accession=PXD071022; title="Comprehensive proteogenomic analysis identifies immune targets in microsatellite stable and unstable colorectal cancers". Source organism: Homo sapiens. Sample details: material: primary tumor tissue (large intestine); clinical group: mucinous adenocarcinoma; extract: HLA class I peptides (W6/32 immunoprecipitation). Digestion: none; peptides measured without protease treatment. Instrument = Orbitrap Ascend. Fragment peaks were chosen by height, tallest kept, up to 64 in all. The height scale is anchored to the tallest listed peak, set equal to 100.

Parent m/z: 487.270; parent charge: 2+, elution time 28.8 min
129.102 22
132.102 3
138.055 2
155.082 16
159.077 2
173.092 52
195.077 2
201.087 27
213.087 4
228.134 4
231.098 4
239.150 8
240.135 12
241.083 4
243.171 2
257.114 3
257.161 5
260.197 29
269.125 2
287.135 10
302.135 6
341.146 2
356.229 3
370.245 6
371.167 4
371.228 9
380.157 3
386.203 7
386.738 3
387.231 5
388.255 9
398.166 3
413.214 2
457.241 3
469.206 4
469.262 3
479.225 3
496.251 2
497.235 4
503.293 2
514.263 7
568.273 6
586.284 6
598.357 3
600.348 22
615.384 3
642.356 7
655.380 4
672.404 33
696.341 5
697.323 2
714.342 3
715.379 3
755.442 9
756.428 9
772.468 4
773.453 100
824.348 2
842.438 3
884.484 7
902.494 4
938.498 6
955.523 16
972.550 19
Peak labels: 132.102 [y1], 159.077 [TG internal], 173.092 [a2], 201.087 [b2], 213.087 [ET-H2O internal], 228.134 [QV internal], 231.098 [ET internal], 243.171 [y2-NH3], 257.161 [QK internal], 260.197 [y2], 269.125 [TGQ-H2O internal], 287.135 [TGQ internal], 302.135 [b3], 341.146 [b4-H2O], 356.229 [VQK internal], 370.245 [y3-H2O], 371.228 [y3-NH3], 386.203 [TGQV internal], 387.231 [y7++], 388.255 [y3], 413.214 [GQVQ internal], 469.206 [b5-H2O], 568.273 [b6-H2O], 586.284 [b6], 598.357 [y5-NH3], 615.384 [y5], 655.380 [y6-NH3], 672.404 [y6], 714.342 [b7], 755.442 [y7-H2O], 756.428 [y7-NH3], 773.453 [y7], 842.438 [b8], 884.484 [y8-H2O], 902.494 [y8]
Best match: AETGQVQKI (secure)
Elemental formula: C41H72N12O15
Monoisotopic mass: 972.5240 Da
Bonds covered: 7 of 8
Protein match: Clathrin heavy chain 1 (CLTC, Q00610)
Location: 493-501
Observed mass: 972.525 Da
Order not fixed by the main ion series: Q5-V6